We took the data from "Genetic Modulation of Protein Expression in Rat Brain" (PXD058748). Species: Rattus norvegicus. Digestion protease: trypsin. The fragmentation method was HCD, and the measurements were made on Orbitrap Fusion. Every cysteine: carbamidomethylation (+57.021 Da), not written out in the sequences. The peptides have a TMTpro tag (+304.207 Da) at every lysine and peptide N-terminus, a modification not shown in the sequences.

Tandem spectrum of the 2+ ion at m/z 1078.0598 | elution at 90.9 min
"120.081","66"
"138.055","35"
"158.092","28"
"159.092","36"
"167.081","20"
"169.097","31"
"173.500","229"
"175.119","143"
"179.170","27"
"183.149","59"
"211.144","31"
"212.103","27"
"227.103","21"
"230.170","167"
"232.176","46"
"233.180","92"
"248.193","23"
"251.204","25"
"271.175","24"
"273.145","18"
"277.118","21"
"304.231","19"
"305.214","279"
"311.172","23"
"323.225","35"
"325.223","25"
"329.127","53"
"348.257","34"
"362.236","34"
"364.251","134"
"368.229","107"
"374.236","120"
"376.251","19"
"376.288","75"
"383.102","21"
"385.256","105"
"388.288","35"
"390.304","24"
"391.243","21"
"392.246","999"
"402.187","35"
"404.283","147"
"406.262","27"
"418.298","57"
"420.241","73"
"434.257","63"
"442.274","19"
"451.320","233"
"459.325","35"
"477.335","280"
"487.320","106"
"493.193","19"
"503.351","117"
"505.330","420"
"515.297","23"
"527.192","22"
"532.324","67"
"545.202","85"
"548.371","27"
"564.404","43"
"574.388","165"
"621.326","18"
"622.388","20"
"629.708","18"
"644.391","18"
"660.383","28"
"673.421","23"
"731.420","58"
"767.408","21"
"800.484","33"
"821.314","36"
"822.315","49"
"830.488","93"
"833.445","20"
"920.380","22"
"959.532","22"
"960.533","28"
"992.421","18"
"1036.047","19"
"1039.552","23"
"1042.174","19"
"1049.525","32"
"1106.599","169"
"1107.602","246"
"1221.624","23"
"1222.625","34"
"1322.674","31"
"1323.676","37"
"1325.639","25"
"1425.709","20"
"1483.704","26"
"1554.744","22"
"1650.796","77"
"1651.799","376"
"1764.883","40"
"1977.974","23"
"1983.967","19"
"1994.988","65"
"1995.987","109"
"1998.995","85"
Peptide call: SIPACTDFEVAQFPLR - near certain
Molecular formula: C91[13C]7H152N22[15N]2O28S
Calculated mass: 2154.1104 Da
Mass error: -2.5 ppm
Bond coverage: 13 of 15
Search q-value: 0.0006
Observed mass: 2154.105 Da
Interpreted peaks: immonium F 120.081, y1-NH3 158.092, internal PA 169.097, y1 175.119, internal IP-CO 183.149, internal IP 211.144, y2-NH3 271.175, internal FE 277.118, intact tag 305.214, internal PAC 329.127, a1 364.251, y3-NH3 368.229, y3 385.256, b1 392.246, a2 477.335, b2-H2O 487.320, internal TDFE 493.193, b2 505.330, y4-NH3 515.297, y4 532.324, internal PACTD 545.202, a3 574.388, y5 660.383, b4 673.421, y6 731.420, y7 830.488, b5 833.445, y8 959.532, b7 1049.525, y9 1106.599, y10 1221.624, y10 M+1 1222.625, y11 1322.674, y11 M+1 1323.676, b9 1325.639, y14 1650.796